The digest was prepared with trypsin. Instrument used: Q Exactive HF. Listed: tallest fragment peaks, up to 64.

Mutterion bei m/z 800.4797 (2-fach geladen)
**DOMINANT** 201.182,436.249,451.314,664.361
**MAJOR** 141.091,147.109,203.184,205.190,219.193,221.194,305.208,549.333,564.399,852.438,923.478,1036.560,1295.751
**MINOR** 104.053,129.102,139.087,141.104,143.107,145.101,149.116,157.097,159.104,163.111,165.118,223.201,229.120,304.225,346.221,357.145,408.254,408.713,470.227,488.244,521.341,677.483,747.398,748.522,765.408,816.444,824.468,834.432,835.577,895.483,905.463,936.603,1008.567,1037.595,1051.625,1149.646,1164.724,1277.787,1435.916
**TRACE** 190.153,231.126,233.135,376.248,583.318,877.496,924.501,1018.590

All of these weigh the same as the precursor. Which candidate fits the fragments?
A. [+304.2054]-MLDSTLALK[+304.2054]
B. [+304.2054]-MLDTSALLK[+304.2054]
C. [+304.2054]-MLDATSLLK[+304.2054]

B
Ion types: b and y; matched: 12 for A, 15 for B and 12 for C.

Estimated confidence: very high, 99%
Peak labels: 451.31 [y1+] | 564.40 [y2+] | 677.48 [y3+] | 748.52 [y4+] | 936.60 [y6+] | 1051.63 [y7+] | 1164.72 [y8+] | 436.25 [b1+] | 549.33 [b2+] | 664.36 [b3+] | 765.41 [b4+] | 852.44 [b5+] | 923.48 [b6+] | 1036.56 [b7+] | 1149.65 [b8+] | 747.40 [b4-H2O+] | 834.43 [b5-H2O+] | 905.46 [b6-H2O+] | 408.25 [a1+] | 521.34 [a2+] | 895.48 [a6+] | 1008.57 [a7+] | 104.05 [M immonium] | 305.21 [cleaved tag]